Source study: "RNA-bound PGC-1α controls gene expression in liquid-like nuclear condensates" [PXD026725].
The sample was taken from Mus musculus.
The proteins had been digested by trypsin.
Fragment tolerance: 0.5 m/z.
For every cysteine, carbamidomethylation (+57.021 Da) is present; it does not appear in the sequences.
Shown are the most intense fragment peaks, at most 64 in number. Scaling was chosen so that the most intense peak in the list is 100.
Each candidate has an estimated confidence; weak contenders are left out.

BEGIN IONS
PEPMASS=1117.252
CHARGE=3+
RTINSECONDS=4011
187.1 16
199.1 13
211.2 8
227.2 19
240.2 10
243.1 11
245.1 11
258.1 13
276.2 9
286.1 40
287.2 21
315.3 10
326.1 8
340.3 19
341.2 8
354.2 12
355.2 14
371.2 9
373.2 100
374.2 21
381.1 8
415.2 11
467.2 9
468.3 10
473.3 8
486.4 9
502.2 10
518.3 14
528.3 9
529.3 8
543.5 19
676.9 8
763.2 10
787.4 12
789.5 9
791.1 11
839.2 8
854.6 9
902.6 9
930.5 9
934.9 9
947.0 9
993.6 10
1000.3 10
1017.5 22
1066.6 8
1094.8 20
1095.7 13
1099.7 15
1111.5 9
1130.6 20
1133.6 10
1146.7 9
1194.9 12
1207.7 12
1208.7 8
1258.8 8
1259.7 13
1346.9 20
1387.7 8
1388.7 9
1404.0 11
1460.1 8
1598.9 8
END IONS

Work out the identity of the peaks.
* 187.1 = b2
* 258.1 = a3 or y2-H2O
* 276.2 = y2
* 286.1 = b3
* 355.2 = y3-H2O
* 373.2 = y3
* 374.2 = y3+i
* 415.2 = b4-H2O
* 468.3 = y4-H2O
* 486.4 = y4
* 518.3 = a5
* 528.3 = b5-H2O
* 543.5 = y5
* 763.2 = b14²⁺
* 787.4 = y7
* 1017.5 = y9
* 1111.5 = prec-H2O³⁺
* 1130.6 = y10
* 1194.9 = y21²⁺
* 1346.9 = b24²⁺
* 1387.7 = y12
* 1388.7 = y12+i

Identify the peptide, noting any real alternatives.
EGVFLLTTTPRPVIVEPLEQLDDEDGLPEK, probability 99%